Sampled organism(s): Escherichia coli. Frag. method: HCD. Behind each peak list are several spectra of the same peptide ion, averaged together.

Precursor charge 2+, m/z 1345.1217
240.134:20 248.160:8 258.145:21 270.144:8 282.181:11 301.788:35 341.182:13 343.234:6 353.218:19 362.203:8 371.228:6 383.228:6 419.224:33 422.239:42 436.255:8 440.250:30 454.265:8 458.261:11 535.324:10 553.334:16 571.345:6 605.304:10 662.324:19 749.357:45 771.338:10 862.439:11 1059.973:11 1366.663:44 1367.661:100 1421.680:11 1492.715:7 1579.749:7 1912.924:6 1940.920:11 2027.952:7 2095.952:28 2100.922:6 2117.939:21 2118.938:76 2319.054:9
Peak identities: 240.134 -> b_3-H2O; 248.160 -> y_2; 258.145 -> b_3; 343.234 -> a_4; 353.218 -> b_4-H2O; 362.203 -> y_3; 371.228 -> b_4; 419.224 -> y_4; 440.250 -> b_5-H2O; 458.261 -> b_5; 553.334 -> b_6-H2O; 571.345 -> b_6; 605.304 -> y_5; 662.324 -> y_6; 749.357 -> y_7; 862.439 -> y_8; 1421.680 -> y_13; 1492.715 -> y_14; 1579.749 -> y_15
Interpretation: VASISLPTS(+79.97)CASAGTQC(+57.02)LISGWGNTK
ID confidence: uncertain
Lower-ranked matches: VASISLPT(+79.97)SCASAGTQC(+57.02)LISGWGNTK, outside chance; VASISLPTSCAS(+79.97)AGTQC(+57.02)LISGWGNTK, outside chance